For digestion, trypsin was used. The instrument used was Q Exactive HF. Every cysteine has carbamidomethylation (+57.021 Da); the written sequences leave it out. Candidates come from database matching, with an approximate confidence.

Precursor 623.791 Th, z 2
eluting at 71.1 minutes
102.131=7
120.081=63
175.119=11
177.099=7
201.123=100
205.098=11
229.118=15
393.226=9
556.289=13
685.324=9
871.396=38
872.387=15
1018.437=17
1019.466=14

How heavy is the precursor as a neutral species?
In daltons, 1245.567, from (m/z − 1.00728) × 2.

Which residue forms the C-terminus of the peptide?
R (arginine).

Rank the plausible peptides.
DIFGEEYAFR
Match probability: 99%

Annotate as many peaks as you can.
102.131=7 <?>
120.081=63 <immonium F>
175.119=11 <y1>
177.099=7 <?>
201.123=100 <a2>
205.098=11 <int. FG>
229.118=15 <b2>
393.226=9 <y3>
556.289=13 <y4>
685.324=9 <?>
871.396=38 <y7>
872.387=15 <?>
1018.437=17 <?>
1019.466=14 <?>

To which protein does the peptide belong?
DNA polymerase III PolC-type (polC, Q04MH6, Streptococcus pneumoniae), residues 999 to 1008.

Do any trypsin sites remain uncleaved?
Zero missed sites.

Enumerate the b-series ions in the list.
b2.